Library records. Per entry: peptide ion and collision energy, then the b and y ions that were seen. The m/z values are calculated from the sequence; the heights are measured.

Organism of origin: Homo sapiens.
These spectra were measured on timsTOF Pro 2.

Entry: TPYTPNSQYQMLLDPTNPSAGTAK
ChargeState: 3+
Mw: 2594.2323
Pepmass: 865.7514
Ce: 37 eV
Peak m/z|int|ion
463.219|750|b(4)
472.246|745|y(10)^2
745.384|665|y(8)
761.346|565|b(7)
889.405|525|b(8)
943.484|1000|y(10)
1058.511|490|y(11)
1171.595|430|y(12)
1180.527|430|b(10)
1424.651|265|b(12)
//

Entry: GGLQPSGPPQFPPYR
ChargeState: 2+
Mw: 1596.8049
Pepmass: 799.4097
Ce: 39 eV
Peak m/z|int|ion
532.288|1000|y(4)
679.356|708|y(5)
1001.520|486|y(8)
1058.542|646|y(9)
1066.532|458|b(11)
1145.574|819|y(10)
1242.627|528|y(11)
//

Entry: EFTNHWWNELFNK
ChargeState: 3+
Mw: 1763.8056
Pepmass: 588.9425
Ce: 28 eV
Peak m/z|int|ion
408.224|1000|y(3)
521.308|345|y(4)
622.760|43|b(9)^2
650.351|612|y(5)
744.855|789|y(11)^2
764.394|271|y(6)
//

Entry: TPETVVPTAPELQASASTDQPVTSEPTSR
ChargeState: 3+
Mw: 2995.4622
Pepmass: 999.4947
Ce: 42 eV
Peak m/z|int|ion
460.251|619|y(4)
528.266|474|b(5)
551.280|619|y(10)^2
589.294|507|y(5)
627.335|814|b(6)
676.326|428|y(6)
777.374|535|y(7)
825.435|516|b(8)
881.416|702|y(17)^2
896.472|530|b(9)
973.495|1000|y(9)
993.525|451|b(10)
1051.006|474|y(20)^2
1101.553|721|y(10)
1122.568|274|b(11)
1185.575|786|y(23)^2
1216.580|591|y(11)
1235.652|665|b(12)
1404.660|344|y(13)
1521.780|502|b(15)
//

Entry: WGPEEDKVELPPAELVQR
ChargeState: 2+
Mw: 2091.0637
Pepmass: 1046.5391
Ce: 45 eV
Peak m/z|int|ion
515.330|819|y(4)
714.273|1000|b(6)
909.515|858|y(8)
941.436|406|b(8)
1183.563|800|b(10)
1250.710|684|y(11)
//

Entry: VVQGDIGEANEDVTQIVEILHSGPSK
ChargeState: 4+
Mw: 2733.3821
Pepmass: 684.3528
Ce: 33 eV
Peak m/z|int|ion
499.251|762|b(5)
533.798|773|y(10)^2
590.340|1000|y(11)^2
612.310|630|y(6)
612.335|685|b(6)
654.370|867|y(12)^2
669.357|625|b(7)
704.893|900|y(13)^2
725.394|558|y(7)
754.428|674|y(14)^2
798.399|702|b(8)
811.941|558|y(15)^2
869.436|298|b(9)
967.521|464|y(9)
1066.589|536|y(10)
1179.673|464|y(11)
//

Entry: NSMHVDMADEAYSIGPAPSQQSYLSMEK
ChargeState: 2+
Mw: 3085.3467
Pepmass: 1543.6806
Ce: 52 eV
Peak m/z|int|ion
494.228|854|y(4)
607.312|460|y(5)
684.277|1000|b(6)
770.375|474|y(6)
857.407|701|y(7)
1130.424|350|b(10)
//

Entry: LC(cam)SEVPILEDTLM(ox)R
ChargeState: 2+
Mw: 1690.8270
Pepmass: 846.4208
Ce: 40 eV
Peak m/z|int|ion
274.122|259|b(2)
361.154|228|b(3)
435.238|131|y(3)
490.197|320|b(4)
589.265|1000|b(5)
651.313|252|y(5)
780.356|220|y(6)
1006.524|121|y(8)
1103.577|714|y(9)
1156.555|240|b(10)
1202.645|286|y(10)
1418.720|148|y(12)
//